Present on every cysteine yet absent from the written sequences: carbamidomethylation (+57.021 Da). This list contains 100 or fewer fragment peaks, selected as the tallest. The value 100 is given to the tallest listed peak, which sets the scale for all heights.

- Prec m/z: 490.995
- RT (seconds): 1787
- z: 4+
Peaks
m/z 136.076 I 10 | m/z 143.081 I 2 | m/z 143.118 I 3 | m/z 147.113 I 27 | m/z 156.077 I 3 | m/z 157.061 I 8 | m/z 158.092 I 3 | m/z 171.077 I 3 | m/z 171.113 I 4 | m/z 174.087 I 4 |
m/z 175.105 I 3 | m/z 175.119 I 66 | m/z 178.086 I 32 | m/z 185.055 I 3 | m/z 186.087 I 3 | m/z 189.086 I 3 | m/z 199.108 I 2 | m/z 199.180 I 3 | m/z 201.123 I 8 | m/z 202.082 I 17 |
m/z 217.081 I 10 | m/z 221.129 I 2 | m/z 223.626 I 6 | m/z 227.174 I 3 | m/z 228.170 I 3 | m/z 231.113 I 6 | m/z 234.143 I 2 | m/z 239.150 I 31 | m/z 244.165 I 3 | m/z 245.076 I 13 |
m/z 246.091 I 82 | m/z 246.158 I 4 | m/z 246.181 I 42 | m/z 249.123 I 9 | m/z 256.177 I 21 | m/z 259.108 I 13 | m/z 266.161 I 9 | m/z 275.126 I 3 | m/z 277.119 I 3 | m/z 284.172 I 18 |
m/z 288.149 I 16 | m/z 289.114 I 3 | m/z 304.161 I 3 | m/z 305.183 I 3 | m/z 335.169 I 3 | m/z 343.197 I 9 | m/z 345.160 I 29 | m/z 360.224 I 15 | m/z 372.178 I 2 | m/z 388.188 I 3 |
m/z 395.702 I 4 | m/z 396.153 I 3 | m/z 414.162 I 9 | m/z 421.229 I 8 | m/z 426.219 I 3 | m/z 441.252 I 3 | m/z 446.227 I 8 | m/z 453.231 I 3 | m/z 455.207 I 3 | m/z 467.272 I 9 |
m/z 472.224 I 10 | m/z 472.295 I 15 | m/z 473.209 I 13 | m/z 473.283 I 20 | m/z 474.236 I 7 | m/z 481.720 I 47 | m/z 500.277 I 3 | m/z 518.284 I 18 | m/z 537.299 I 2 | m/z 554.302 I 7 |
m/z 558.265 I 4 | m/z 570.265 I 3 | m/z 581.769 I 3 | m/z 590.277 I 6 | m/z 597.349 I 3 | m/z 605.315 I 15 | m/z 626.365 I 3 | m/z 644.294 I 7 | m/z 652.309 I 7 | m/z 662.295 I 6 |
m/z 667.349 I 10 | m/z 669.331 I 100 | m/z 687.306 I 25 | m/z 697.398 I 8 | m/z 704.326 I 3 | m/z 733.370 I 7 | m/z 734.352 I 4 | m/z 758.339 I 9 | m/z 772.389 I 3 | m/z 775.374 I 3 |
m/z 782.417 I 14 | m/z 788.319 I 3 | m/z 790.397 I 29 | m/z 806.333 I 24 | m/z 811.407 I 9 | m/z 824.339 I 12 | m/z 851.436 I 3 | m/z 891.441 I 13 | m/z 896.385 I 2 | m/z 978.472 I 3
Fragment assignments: y1 147.113, y2 284.172, y3 421.229, y4 518.284, y5 605.315, y6 733.370, y7 790.397, y7^2 395.702, y8 891.441, y8^2 446.227, y9 978.472, y11^2 590.277, y13^2 704.326, b2 256.177, b4 467.272, b4^2 234.143, b5 554.302, b6 669.331, b6^2 335.169, b7 782.417, y2-H2O 266.161, y7-H2O 772.389, y11-NH3^2 581.769, b2-NH3 239.150, b6-NH3 652.309, b8-H2O 851.436, b8-H2O^2 426.219, int(SNS) 289.114, int(PHH) 372.178, int(PNSD) 414.162
Rank 1: VRPNSDLSNSTGQSPHHK 0.99
Modified residues: none | Molecular formula: C80H129N29O29 | Calculated mass: 1959.9511 Da | Matched intensity: 35% | Cleavages seen: 14 of 17 | Protein's organism: Mus musculus | Observed mass: 1959.951 Da | Residues whose order the peaks leave open: V1-R2, P3-N4, S8-N9

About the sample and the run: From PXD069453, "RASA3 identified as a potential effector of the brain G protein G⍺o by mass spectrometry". The sample was obtained from Mus musculus. Digestion enzyme: trypsin. Acquisition: HCD on Q Exactive Plus.